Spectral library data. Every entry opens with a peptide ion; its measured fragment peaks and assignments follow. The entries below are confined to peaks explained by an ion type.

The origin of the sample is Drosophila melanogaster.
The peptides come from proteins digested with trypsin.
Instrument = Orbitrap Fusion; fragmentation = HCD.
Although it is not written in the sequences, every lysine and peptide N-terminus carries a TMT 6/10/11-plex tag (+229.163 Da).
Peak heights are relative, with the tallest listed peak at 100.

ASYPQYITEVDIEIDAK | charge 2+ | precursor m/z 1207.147
136.076 7 Imm-Y
215.139 2 internal IT
226.118 21 internal PQ
230.170 100 tag ion
231.097 2 internal TE
261.123 4 internal YP
273.212 19 a1
301.207 28 b1
358.160 2 internal DIE
360.244 18 a2
370.228 9 b2-H2O
376.275 38 y1
388.239 54 b2
389.181 22 internal YPQ
445.193 2 internal TEVD
447.312 86 y2
502.265 7 internal PQYI
523.306 50 a3
533.292 7 b3-H2O
551.302 56 b3
562.339 21 y3
603.314 2 internal PQYIT
648.354 2 b4
675.423 14 y4
732.355 2 internal PQYITE
748.419 12 a5
776.413 24 b5
786.451 2 y5-H2O
804.465 14 y5
911.481 15 a6
917.549 23 y6
939.477 26 b6
1024.565 5 a7
1032.578 12 y7
1052.560 12 b7
1131.639 8 y8
1153.603 5 b8
1260.688 5 y9
1282.649 9 b9
1361.733 14 y10
1474.823 3 y11
1496.747 11 b11
1637.879 2 y12
Estimated probability: 0.99

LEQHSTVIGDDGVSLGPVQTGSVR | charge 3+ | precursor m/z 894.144
155.082 6 internal GP
169.133 7 internal PV-CO
175.119 23 y1
197.128 4 internal PV
230.170 47 tag ion
254.150 4 internal GPV
274.187 4 y2
315.259 9 a1
325.187 5 internal PVQ
343.254 16 b1
345.104 4 internal GDDG
369.210 33 b4^2
401.166 4 internal IGDD
403.721 31 b5-H2O^2
412.727 36 b5^2
418.240 9 y4
444.302 4 a2
454.245 100 b6-H2O^2
463.250 40 b6^2
472.297 26 b2
503.779 35 b7-H2O^2
512.784 20 b7^2
519.288 16 y5
569.327 10 b8^2
572.360 9 a3
600.355 62 b3
630.318 6 y6-NH3
647.347 19 y6
655.351 7 b10^2
709.419 12 a4
712.865 8 b11^2
713.366 9 b11^2 M+1
732.370 4 b12-H2O^2
737.414 29 b4
741.376 14 b12^2
741.876 15 b12^2 M+1
746.416 7 y7
824.446 14 b5
825.419 4 b14-H2O^2
825.922 5 b14-H2O^2 M+1
826.447 3 y8-NH3
843.468 38 y8
882.475 4 y9-H2O
883.463 8 y9-NH3
897.499 4 a6
900.490 77 y9
907.484 8 b6-H2O
925.494 15 b6
996.569 6 a7
1006.552 7 b7-H2O
1013.574 23 y10
1024.562 17 b7
1083.584 4 y11-NH3
1100.605 56 y11
1137.647 8 b8
1199.673 6 y12
1256.695 21 y13
1371.722 10 y14
1486.750 4 y15
1487.753 4 y15 M+1
1543.770 14 y16
1544.773 17 y16 M+1
1656.854 6 y17
1657.857 7 y17 M+1
Estimated probability: 0.99

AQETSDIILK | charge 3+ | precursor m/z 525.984
201.123 3 internal DI-CO
203.066 2 internal SD
229.118 1 internal DI
230.170 28 tag ion
273.212 2 a1
301.207 6 b1
359.249 1 y1-NH3
376.275 60 y1
429.266 11 b2
489.360 76 y2
530.313 3 a3
558.308 21 b3
602.444 29 y3
631.361 1 a4
641.346 2 b4-H2O
659.356 8 b4
715.528 3 y4
728.378 2 b5-H2O
746.389 4 b5
830.556 2 y5
843.405 4 b6-H2O
861.415 100 b6
946.504 3 a7
974.499 19 b7
1087.585 2 b8
Estimated probability: 0.99

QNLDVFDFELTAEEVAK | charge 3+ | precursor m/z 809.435
120.081 55 Imm-F
145.097 3 internal TA-CO
155.082 1 internal TA-H2O
173.092 6 internal TA
197.128 6 internal LT-H2O
201.087 5 internal AE
215.103 1 internal DV
215.139 5 internal LT
225.123 5 internal EL-H2O
229.118 1 internal LD
230.170 21 tag ion
231.097 1 internal EE-CO
235.108 11 internal FD-CO
241.082 3 internal EE-H2O
243.134 1 internal EL
249.123 3 internal FE-CO
259.092 5 internal EE
263.102 22 internal FD
277.118 14 internal FE
284.124 1 internal TAE-H2O
302.134 4 internal TAE
326.171 4 internal ELT-H2O
330.129 4 internal AEE
330.234 1 a1
344.181 1 internal ELT
358.229 5 b1
359.248 1 y1-NH3
362.171 5 internal DVF
376.275 51 y1
392.145 6 internal DFE
410.171 3 internal FDF
431.177 2 internal TAEE
447.313 81 y2
472.271 10 b2
477.198 2 internal DVFD
539.214 3 internal FDFE
546.381 39 y3
557.361 3 a3
585.356 13 b3
657.414 5 y4-H2O
675.424 30 y4
683.357 1 b4-NH3
700.383 78 b4
771.456 4 a5
782.422 1 b5-NH3
786.456 5 y5-H2O
799.451 71 b5
804.466 32 y5
857.492 1 y6-H2O
875.504 21 y6
918.525 3 a6
946.520 28 b6
958.540 2 y7-H2O
976.551 15 y7
1043.537 2 b7-H2O
1044.521 3 b7-NH3
1061.546 100 b7
1071.629 1 y8-H2O
1089.634 4 y8
1180.619 3 a8
1208.614 17 b8
1218.679 1 y9
1309.663 4 a9
1319.649 1 b9-H2O
1320.639 2 b9-NH3
1337.657 25 b9
1450.741 4 b10
Estimated probability: 0.99

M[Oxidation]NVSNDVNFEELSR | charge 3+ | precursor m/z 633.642
120.081 19 Imm-F
158.092 6 y1-NH3
175.119 23 y1
230.170 51 tag ion
245.124 11 y2-NH3
262.151 13 y2
317.109 16 internal SND
358.209 5 y3-NH3
375.235 22 y3
377.205 14 b1
391.161 7 internal NFE
406.161 6 internal FEE
427.250 18 b2-CH4SO
486.267 6 y4-H2O
491.248 54 b2
504.278 40 y4
520.203 6 internal NFEE
526.319 18 b3-CH4SO
562.322 17 a3
590.317 56 b3
613.350 13 b4-CH4SO
615.309 9 y5-H2O
659.339 7 b4-H2O
677.349 24 b4
727.394 8 b5-CH4SO
780.389 49 y6
791.393 8 b5
842.421 77 b6-CH4SO
877.405 29 y7-NH3
894.432 100 y7
906.419 68 b6
941.489 4 b7-CH4SO
976.474 5 y8-NH3
993.501 13 y8
1005.487 6 b7
1055.532 5 b8-CH4SO
1108.526 6 y9
1222.570 5 y10
Estimated probability: 0.99

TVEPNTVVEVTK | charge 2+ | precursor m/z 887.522
201.124 2 internal TV
212.103 6 internal PN
229.118 2 internal VE
230.170 65 tag ion
295.140 7 internal PNT-H2O
303.223 15 a1
313.151 11 internal PNT
328.187 1 internal VVE
331.218 52 b1
358.265 2 y1-H2O
376.276 32 y1
402.291 16 a2
412.219 9 internal PNTV
412.276 6 b2-H2O
429.234 1 internal TVVE
430.286 43 b2
459.313 1 y2-H2O
477.324 40 y2
511.288 6 internal PNTVV
531.334 30 a3
541.319 2 b3-H2O
559.329 100 b3
576.392 31 y3
640.331 8 internal PNTVVE
656.382 4 b4
687.425 4 y4-H2O
705.435 31 y4
742.431 3 a5
770.425 12 b5
804.504 31 y5
843.478 6 a6
853.463 6 b6-H2O
871.474 18 b6
878.518 8 p-H2O^2
879.016 11 p-NH3^2
903.572 10 y6
942.547 6 a7
952.531 5 b7-H2O
970.542 18 b7
1004.620 8 y7
1069.610 12 b8
1101.636 1 y8-NH3
1118.663 4 y8
1170.659 2 a9
1180.639 1 b9-H2O
1197.708 3 y9-H2O
1198.650 14 b9
1215.716 35 y9
1297.722 6 b10
1326.748 2 y10-H2O
1344.759 6 y10
1398.769 2 b11
1443.829 3 y11
Estimated probability: 0.99